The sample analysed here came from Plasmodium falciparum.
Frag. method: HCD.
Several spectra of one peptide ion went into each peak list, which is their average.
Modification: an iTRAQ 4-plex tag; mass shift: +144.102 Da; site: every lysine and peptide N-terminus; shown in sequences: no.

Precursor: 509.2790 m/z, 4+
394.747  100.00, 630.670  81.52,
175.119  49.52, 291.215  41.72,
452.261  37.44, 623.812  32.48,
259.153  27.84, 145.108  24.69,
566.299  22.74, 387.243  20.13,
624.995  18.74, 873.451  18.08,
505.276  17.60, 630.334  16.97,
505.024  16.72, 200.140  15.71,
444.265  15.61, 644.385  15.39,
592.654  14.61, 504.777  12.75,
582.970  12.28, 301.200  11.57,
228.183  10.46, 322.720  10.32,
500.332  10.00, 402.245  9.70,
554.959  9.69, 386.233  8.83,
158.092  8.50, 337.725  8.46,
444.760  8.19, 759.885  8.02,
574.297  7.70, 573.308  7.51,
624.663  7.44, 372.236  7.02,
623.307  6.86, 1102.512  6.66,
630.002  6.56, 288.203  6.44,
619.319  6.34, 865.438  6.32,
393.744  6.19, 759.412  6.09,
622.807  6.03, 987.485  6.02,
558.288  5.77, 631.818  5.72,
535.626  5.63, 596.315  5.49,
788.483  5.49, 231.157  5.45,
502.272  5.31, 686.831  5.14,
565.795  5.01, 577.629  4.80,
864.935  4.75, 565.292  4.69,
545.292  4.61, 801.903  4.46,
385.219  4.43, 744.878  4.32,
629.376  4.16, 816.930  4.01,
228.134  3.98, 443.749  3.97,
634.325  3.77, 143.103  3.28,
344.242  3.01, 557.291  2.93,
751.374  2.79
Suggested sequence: NIKENEDDNKNIR [very strong, 99%]
PTMs: only the fixed ones; Formula: C76[13C]9H144N25[15N]3O29; Matched intensity: 64%; Backbone bonds with an ion: 11 of 12
Assigned peaks: whole tag at 145.108, y1-17 at 158.092, y1 at 175.119, internal NI-28 at 200.140, internal NI at 228.134, a1 at 231.157, b1 at 259.153, y2 at 288.203, b3^2+ at 322.720, y4^2+ at 337.725, a2 at 344.242, b2 at 372.236, y3-17 at 385.219, y5-17^2+ at 386.233, b4^2+ at 387.243, y5^2+ at 394.747, y3 at 402.245, y6-17^2+ at 443.749, b5^2+ at 444.265, b5^2+ 13C at 444.760, y6^2+ at 452.261, internal KNI at 500.332, internal DNK at 502.272, precursor-18^4+ at 504.777, precursor-17^4+ at 505.024, precursor-17^4+ 13C at 505.276, y11^3+ at 554.959, b7-18^2+ at 557.291, y8-18^2+ at 565.292, y8-18^2+ 13C at 565.795, b7^2+ at 566.299, y8^2+ at 574.297, b11^3+ at 582.970, y12^3+ at 592.654, y9-17^2+ at 622.807, y9-17^2+ 13C at 623.307, b8^2+ at 623.812, internal IKEN at 629.376, y10-18^2+ at 686.831, y5 at 788.483, b10^2+ at 816.930, b11-17^2+ at 865.438